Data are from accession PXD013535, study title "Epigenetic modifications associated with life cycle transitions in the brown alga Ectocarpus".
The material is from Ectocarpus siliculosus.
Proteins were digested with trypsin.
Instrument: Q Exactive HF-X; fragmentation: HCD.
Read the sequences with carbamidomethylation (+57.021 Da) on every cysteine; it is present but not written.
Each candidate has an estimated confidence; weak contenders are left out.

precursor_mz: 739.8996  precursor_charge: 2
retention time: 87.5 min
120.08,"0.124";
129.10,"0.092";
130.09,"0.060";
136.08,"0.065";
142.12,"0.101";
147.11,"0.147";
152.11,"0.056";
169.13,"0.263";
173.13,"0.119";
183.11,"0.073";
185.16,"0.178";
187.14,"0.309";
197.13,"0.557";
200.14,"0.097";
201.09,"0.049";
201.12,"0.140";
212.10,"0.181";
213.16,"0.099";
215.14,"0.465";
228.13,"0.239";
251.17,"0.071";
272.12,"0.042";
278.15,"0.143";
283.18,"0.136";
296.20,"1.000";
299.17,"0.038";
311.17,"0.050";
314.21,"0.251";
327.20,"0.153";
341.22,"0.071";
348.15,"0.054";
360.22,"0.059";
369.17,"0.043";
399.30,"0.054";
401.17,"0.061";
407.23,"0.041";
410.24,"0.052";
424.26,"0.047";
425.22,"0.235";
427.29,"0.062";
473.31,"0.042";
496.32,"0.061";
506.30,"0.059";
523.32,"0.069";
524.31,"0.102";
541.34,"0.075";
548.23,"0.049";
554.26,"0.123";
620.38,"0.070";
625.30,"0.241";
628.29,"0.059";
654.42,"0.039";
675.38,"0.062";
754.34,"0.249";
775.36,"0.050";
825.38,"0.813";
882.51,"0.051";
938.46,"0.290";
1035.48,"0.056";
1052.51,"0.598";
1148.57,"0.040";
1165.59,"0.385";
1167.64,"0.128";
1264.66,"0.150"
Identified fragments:
- 120.08: immonium F
- 129.10: y1-H2O
- 130.09: y1-NH3
- 147.11: y1
- 173.13: int. TV-CO
- 183.11: int. TV-H2O
- 185.16: int. VL-CO
- 187.14: a2
- 197.13: b2-H2O
- 200.14: int. LN-CO
- 201.09: int. AE
- 201.12: int. TV
- 213.16: int. VL
- 215.14: b2
- 228.13: int. LN
- 272.12: int. AEA
- 278.15: y2
- 296.20: b3-H2O
- 299.17: int. NIA
- 314.21: b3
- 327.20: int. VLN
- 341.22: int. LNI
- 348.15: int. AEF
- 399.30: a4
- 401.17: int. AEAE
- 425.22: y3
- 427.29: b4
- 523.32: b5-H2O
- 524.31: b5-NH3
- 541.34: b5
- 554.26: y4
- 625.30: y5
- 654.42: b6
- 754.34: y6
- 825.38: y7
- 938.46: y8
- 1035.48: y9-NH3
- 1052.51: y9
- 1148.57: y10-NH3
- 1165.59: y10
- 1264.66: y11
Candidates, best first:
* LTVLNIAEAEFMK (almost certain)
Theoretical neutral mass: 1477.7851 Da
Precursor mass error: -0.3 ppm
Share of listed intensity explained: 82%
Precursor neutral mass: 1477.785 Da
Residues the ladder does not order: L1-T2
Probable co-eluting peptide: GGPVGDLYVFLNVK (2+), giving b3 212.10, b4 311.17, y3 360.22, y4 473.31, y5 620.38, y7 882.51, y10 1167.64